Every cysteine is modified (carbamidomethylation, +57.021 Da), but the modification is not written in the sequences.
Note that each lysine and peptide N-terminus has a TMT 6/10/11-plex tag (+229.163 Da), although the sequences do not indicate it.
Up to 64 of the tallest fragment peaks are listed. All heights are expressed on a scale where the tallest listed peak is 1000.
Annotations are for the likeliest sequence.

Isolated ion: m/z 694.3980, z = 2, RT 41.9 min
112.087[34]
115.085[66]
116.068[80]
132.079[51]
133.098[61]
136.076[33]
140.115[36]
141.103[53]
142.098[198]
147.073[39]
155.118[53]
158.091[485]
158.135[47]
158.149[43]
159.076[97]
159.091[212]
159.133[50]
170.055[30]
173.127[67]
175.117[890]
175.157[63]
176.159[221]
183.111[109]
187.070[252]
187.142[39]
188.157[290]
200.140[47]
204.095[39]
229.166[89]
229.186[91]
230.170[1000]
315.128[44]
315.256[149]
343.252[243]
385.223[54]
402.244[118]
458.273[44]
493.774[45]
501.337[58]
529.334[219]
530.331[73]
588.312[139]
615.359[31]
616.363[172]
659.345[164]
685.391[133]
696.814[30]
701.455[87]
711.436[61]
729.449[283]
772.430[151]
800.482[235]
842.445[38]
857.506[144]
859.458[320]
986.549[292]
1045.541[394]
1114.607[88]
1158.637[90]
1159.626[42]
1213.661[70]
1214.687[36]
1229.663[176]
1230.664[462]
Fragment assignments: {"112.087": "Imm-R-NH3", "158.091": "y1-NH3", "159.076": "GE-CO internal", "159.091": "Imm-W", "175.117": "y1", "187.070": "GE internal", "230.170": "cleaved tag", "315.128": "GEQ internal", "315.256": "a1", "343.252": "b1", "385.223": "y3-NH3", "402.244": "y3", "501.337": "a2", "529.334": "b2", "588.312": "y5", "616.363": "b3", "659.345": "y6", "685.391": "precursor-H2O++", "701.455": "a4", "711.436": "b4-H2O", "729.449": "b4", "772.430": "y7", "800.482": "b5", "842.445": "y8-NH3", "857.506": "b6", "859.458": "y8", "986.549": "b7", "1045.541": "y9", "1114.607": "b8", "1213.661": "b9"}
Matches:
#1 LWSLAGEQVR - near certain, 99%
Modifications: only the fixed ones; Formula: C60[13C]4H103N16[15N]O17; Monoisotopic mass: 1386.7822 Da; Mass error: -0.6 ppm; Explained intensity: 69%

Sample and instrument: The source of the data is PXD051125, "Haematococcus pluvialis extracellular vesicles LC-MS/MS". Sample details: organism: Haematococcus pluvialis; material: extracellular vesicles from culture medium; treatment: high light (350 µmol/m2/s) and sodium acetate (45 mM) stress; extract: exosome protein extraction kit, tryptic peptides; method: TMT labelling, HPLC fractionation, LC-MS/MS. Cleavage enzyme: trypsin.